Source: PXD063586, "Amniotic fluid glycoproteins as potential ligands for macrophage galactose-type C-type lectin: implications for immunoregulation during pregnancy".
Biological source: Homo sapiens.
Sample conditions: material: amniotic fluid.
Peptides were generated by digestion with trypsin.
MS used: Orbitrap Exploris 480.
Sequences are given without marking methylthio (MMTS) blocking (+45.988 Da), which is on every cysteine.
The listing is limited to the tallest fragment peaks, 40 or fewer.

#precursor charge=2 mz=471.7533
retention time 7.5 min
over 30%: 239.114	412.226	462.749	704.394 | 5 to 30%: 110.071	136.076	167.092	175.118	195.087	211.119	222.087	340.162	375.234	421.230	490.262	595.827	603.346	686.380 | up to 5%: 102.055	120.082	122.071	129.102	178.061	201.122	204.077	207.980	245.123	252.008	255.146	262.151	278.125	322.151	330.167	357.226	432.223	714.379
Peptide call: THTLDLSR
Confidence in the match: secure, 99%
Modified residues: none
Molecular formula: C39H67N13O14
Theoretical neutral mass: 941.4930 Da
Error: -1.1 ppm
Matched intensity: 83%
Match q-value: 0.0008
Source protein: Galectin-3-binding protein (LGALS3BP, Q08380)
Residues: 130-137
Cleavage: one end was not made by the enzyme
Ion assignments: 704.39 -> y6, 239.11 -> b2, 462.75 -> p-H2O^2+, 412.23 -> y7-H2O^2+, 603.35 -> y5, 421.23 -> y7^2+, 686.38 -> y6-H2O, 375.23 -> y3, 110.07 -> immonium H, 490.26 -> y4, 175.12 -> y1, 211.12 -> a2, 340.16 -> b3, 330.17 -> TLD internal, 357.23 -> y3-H2O, 262.15 -> y2, 201.12 -> LS internal, 245.12 -> y2-NH3, 322.15 -> b3-H2O